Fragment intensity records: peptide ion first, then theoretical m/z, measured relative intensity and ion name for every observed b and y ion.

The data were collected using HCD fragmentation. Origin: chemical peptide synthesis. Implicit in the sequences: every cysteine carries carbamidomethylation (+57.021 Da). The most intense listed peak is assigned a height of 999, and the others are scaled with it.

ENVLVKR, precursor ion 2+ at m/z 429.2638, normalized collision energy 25
• 175.119|434 [y1]
• 244.093|545 [b2]
• 303.214|330 [y2]
• 307.721|309 [y5(2+)]
• 343.161|299 [b3]
• 364.742|323 [y6(2+)]
• 402.282|631 [y3]
• 515.366|999 [y4]
• 614.435|487 [y5]

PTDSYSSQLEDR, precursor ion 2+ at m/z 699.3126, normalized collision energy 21
• 175.119|111 [y1]
• 199.108|448 [b2]
• 290.146|168 [y2]
• 314.135|323 [b3]
• 401.167|161 [b4]
• 419.188|159 [y3]
• 532.273|183 [y4]
• 564.230|396 [b5]
• 650.786|133 [y11(2+)]
• 651.262|152 [b6]
• 660.331|117 [y5]
• 747.363|342 [y6]
• 834.395|999 [y7]
• 866.353|158 [b8]
• 997.458|421 [y8]
• 1084.491|454 [y9]
• 1108.479|102 [b10]
• 1199.517|900 [y10]
• 1300.565|310 [y11]

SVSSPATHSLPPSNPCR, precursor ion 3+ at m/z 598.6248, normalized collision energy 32
• 175.119|224 [y1]
• 187.108|389 [b2]
• 274.140|47 [b3]
• 365.669|86 [y6(2+)]
• 414.195|491 [y7(2+)]
• 432.202|128 [y3]
• 546.245|43 [y4]
• 582.783|40 [y10(2+)]
• 633.277|85 [y5]
• 717.351|234 [y13(2+)]
• 730.330|351 [y6]
• 760.867|81 [y14(2+)]
• 767.368|44 [b8]
• 804.383|355 [y15(2+)]
• 810.378|48 [b16(2+)]
• 827.383|999 [y7]
• 854.400|64 [b9]
• 940.467|121 [y8]
• 967.484|87 [b10]
• 1027.499|165 [y9]
• 1164.558|71 [y10]
• 1265.606|25 [y11]

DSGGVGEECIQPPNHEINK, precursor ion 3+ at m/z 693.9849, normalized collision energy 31
• 147.113|57 [y1]
• 203.066|100 [b2]
• 260.088|39 [b3]
• 261.156|88 [y2]
• 317.109|520 [b4]
• 374.240|38 [y3]
• 416.178|129 [b5]
• 426.222|22 [y7(2+)]
• 474.749|197 [y8(2+)]
• 503.282|37 [y4]
• 538.778|16 [y9(2+)]
• 640.341|56 [y5]
• 675.335|101 [y11(2+)]
• 739.856|66 [y12(2+)]
• 754.384|34 [y6]
• 789.336|29 [b15(2+)]
• 804.378|52 [y13(2+)]
• 832.888|283 [y14(2+)]
• 851.437|110 [y7]
• 882.423|47 [y15(2+)]
• 910.933|31 [y16(2+)]
• 939.444|47 [y17(2+)]
• 948.490|999 [y8]
• 1076.548|58 [y9]
• 1189.632|47 [y10]